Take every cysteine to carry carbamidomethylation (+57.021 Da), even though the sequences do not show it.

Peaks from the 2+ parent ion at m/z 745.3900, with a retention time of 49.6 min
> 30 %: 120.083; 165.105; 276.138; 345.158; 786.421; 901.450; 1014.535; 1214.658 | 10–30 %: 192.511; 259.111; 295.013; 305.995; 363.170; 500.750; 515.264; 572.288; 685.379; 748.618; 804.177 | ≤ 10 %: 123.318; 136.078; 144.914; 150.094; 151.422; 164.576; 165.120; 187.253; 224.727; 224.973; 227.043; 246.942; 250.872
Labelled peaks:
ion	m/z
y5+	515.264
y6+	572.288
y7+	685.379
y8+	786.421
y9+	901.450
y10+	1014.535
y12+	1214.658
b2+	276.138
b3+	363.170
b2-NH3+	259.111
b3-H2O+	345.158
immonium F	120.083
Candidate peptides:
* FQSILDTLGGPGER	0.99
Error: +5.5 ppm; Intensity explained: 73%; Protein's organism: Homo sapiens; Precursor neutral mass: 1488.765 Da; Order not fixed by the main ion series: F1-Q2, G10-R14

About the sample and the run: The sample was obtained from Homo sapiens. Fragmentation = HCD.